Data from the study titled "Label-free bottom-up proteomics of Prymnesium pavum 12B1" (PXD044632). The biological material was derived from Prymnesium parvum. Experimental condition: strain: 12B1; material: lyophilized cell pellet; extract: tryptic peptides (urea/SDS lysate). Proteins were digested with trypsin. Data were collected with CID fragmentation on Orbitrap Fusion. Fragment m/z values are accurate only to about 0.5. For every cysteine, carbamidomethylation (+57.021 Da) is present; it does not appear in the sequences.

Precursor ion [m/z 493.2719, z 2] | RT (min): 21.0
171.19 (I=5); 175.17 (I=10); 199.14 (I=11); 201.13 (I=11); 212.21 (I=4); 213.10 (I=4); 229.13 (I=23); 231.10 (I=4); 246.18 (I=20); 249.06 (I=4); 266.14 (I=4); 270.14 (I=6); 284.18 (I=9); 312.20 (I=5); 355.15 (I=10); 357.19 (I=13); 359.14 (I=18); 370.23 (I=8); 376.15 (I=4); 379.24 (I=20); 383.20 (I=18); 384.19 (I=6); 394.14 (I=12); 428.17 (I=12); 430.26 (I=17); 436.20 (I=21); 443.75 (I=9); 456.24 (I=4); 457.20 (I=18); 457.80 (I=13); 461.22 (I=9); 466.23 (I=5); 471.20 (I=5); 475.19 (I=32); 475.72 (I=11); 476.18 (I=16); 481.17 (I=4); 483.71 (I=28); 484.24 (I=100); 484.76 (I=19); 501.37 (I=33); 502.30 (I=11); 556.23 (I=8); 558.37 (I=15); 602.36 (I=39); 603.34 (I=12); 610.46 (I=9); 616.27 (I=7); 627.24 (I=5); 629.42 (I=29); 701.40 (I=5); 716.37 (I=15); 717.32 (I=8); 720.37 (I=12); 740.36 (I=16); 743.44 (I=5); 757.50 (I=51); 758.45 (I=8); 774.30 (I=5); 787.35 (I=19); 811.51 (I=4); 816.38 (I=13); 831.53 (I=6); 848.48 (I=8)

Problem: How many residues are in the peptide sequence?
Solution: The peptide is 9 residues long.

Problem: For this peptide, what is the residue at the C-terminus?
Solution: R = arginine.

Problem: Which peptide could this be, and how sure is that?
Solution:
1. VEQAQAIAR, 99%

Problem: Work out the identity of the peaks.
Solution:
mz,ion
484.24,parent-H2O 2+
757.50,y_7
629.42,y_6
229.13,b_2
246.18,y_2
379.24,y_7 2+
359.14,y_3
430.26,y_4
740.36,b_7
558.37,y_5
357.19,b_3
428.17,b_4
201.13,a_2
175.17,y_1
443.75,y_8 2+
556.23,b_5
758.45,y_7 13C
627.24,b_6
811.51,b_8

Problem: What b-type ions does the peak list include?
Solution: b2, b3, b4, b5, b6, b7 and b8.

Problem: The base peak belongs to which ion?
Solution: m/z 484.24 corresponds to parent-H2O 2+, i.e. the whole peptide after loss of water.

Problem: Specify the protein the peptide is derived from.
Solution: G-protein coupled receptors family 3 profile domain-containing protein (AB1Y20_013482, A0AB34IIU2), residues 805 to 813; the same sequence is also encoded elsewhere (other genes: 1).